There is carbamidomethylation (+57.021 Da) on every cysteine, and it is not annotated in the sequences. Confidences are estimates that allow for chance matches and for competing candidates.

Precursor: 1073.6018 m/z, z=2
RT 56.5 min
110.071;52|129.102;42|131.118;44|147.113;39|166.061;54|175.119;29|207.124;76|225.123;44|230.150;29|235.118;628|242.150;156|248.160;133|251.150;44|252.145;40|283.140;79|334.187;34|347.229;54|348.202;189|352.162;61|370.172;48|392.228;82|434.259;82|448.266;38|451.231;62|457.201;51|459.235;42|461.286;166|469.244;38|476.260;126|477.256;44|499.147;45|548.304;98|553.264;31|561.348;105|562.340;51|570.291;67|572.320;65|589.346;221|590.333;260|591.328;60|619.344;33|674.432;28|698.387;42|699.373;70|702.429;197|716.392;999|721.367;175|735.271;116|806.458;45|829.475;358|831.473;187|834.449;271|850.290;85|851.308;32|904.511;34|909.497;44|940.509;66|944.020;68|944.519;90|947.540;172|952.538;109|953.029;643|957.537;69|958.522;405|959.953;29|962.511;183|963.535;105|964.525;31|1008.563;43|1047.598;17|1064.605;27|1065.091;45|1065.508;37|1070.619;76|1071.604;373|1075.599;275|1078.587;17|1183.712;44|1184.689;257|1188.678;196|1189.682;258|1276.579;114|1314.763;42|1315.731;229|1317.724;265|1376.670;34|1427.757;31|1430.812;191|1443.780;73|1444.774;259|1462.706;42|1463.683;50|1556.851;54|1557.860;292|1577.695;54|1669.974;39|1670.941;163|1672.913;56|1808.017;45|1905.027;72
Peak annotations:
| m/z | ion |
|---|---|
| 147.113 | y1 +K |
| 248.160 | y2 +T |
| 347.229 | y3 +V |
| 434.259 | y4 +S |
| 548.304 | y5 +N |
| 619.344 | y6 +A |
| 716.392 | y7 +P |
| 829.475 | y8 +L |
| 958.522 | y9 +Q(deam) |
| 1071.604 | y10 +I |
| 1184.689 | y11 +L |
| 1315.731 | y12 +M |
| 1444.774 | y13 +E |
| 1557.860 | y14 +L |
| 1670.941 | y15 +L |
| 1808.017 | y16 +H |
| 904.511 | y16++ |
| 1905.027 | y17 +P |
| 953.029 | y17++ |
| 242.150 | b2 +LQ |
| 476.260 | b4 +PH |
| 589.346 | b5 +L |
| 702.429 | b6 +L |
| 831.473 | b7 +E |
| 962.511 | b8 +M |
| 1075.599 | b9 +L |
| 1188.678 | b10 +I |
| 1317.724 | b11 +Q(deam) |
| 1430.812 | b12 +L |
| 129.102 | y1-H2O |
| 230.150 | y2-H2O |
| 698.387 | y7-H2O |
| 699.373 | y7-NH3 |
| 940.509 | y9-H2O |
| 1427.757 | y13-NH3 |
| 944.020 | y17-H2O++ |
| 225.123 | b2-NH3 |
| 459.235 | b4-NH3 |
| 572.320 | b5-NH3 |
| 448.266 | a4 |
| 561.348 | a5 |
| 674.432 | a6 |
| 1047.598 | a9 |
| 1064.605 | parent-H2O++ |
| 1065.091 | parent-NH3++ |
| 207.124 | internal PH-CO |
| 235.118 | internal PH |
| 251.150 | internal HL |
| 283.140 | internal PAN |
| 348.202 | internal PHL |
| 370.172 | internal PANS |
| 461.286 | internal PHLL |
| 469.244 | internal PANSV |
| 570.291 | internal PANSVT |
| 590.333 | internal PHLLE |
| 721.367 | internal PHLLEM |
| 110.071 | H immonium |
| 944.519 | y17-H2O++ 13C |
| 1189.682 | b10 13C |
Suggested sequence: LQPHLLEMLIQ(deam)LPANSVTK (confident)
Mods: deamidation on Q11
Precursor mass error: +1.1 ppm
Intensity explained: 79%
Cleavages seen: 17 of 18
Taxon: Homo sapiens
Neutral mass: 2145.189 Da
Residues whose order the peaks leave open: L1-Q2

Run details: Species sampled: Homo sapiens. Proteins were subjected to digestion with trypsin. Fragmentation | HCD.